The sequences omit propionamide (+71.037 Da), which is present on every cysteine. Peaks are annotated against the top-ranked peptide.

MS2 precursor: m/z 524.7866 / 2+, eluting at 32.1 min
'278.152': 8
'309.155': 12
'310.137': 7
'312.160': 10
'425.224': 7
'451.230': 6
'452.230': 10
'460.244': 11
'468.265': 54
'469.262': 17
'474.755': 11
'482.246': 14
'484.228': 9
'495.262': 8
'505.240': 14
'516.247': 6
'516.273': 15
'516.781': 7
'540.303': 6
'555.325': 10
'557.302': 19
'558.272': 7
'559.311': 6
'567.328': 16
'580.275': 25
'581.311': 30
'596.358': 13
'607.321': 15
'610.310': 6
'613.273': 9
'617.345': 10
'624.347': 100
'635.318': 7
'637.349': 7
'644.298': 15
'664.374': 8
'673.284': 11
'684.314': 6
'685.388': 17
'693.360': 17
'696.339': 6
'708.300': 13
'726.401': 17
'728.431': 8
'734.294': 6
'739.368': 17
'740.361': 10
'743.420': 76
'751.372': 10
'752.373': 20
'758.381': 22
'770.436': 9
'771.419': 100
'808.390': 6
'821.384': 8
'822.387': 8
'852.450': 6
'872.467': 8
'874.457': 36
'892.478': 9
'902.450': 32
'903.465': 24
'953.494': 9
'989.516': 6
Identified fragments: [(278.152, "y2"), (425.224, "y3"), (451.230, "b4-NH3"), (468.265, "b4"), (482.246, "y4"), (516.273, "parent-NH3++"), (567.328, "b5"), (581.311, "y5"), (596.358, "a6"), (607.321, "b6-NH3"), (624.347, "b6"), (696.339, "y6"), (743.420, "a7"), (771.419, "b7"), (874.457, "y8-H2O"), (902.450, "b8")]
Top hit: RPVDVGFMK, very high
Mods: none
Monoisotopic mass: 1047.5535 Da
Share of listed intensity explained: 50%
Backbone bonds with an ion: 6 of 8
Protein's organism: Homo sapiens
Measured neutral mass: 1047.559 Da
Peptide ends: one end was not made by the enzyme
Order not shown by the fragments: R1-V3

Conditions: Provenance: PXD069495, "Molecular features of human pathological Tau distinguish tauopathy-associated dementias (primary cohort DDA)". In terms of species, the sample is from Homo sapiens. Proteolysis: trypsin. Spectrometer: timsTOF Pro.